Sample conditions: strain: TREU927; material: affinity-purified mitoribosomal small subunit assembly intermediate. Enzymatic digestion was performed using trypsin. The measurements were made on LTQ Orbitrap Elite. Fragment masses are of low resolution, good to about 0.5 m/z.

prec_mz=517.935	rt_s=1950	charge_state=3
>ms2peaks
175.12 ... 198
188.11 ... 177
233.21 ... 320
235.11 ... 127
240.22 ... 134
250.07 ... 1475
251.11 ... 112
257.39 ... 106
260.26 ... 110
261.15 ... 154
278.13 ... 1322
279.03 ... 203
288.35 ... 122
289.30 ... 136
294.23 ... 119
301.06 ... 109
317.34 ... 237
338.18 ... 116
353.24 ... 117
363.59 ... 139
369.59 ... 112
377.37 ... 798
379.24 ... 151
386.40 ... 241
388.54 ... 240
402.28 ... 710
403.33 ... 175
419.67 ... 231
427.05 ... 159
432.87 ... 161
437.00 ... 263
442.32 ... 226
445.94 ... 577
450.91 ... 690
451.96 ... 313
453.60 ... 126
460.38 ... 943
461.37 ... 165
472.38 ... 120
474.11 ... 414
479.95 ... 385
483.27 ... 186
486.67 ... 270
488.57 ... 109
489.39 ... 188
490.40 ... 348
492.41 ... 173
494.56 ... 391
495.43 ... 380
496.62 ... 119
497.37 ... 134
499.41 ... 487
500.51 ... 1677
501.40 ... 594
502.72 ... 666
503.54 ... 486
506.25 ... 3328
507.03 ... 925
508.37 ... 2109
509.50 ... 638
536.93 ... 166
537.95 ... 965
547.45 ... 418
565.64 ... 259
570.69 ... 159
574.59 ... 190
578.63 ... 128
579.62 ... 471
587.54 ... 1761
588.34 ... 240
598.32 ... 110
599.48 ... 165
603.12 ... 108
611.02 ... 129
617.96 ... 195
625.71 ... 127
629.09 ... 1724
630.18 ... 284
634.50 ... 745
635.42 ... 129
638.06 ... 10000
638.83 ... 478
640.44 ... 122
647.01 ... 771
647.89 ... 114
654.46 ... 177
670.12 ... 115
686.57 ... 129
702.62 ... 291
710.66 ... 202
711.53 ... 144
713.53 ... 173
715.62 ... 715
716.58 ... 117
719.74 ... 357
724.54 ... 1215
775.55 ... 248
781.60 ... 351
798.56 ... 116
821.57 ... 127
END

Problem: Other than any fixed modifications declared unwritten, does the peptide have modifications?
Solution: No, there is none to report.

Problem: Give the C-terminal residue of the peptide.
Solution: Arginine, R.

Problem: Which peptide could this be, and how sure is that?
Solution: NYTVGHVFSGLTTR [99%]

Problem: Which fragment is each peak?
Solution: 250.07 a2; 278.13 b2; 377.37 y3; 490.40 y4; 500.51 y9-H2O^2; 537.95 y10^2; 547.45 y5; 587.54 y11^2; 629.09 y12-H2O^2; 634.50 y6; 635.42 y6 M+1; 638.06 y12^2; 781.60 y7

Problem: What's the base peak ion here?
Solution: For m/z 638.06, the assignment is y12^2: the last 12 residues (TVGHVFSGLTTR), charge 2+.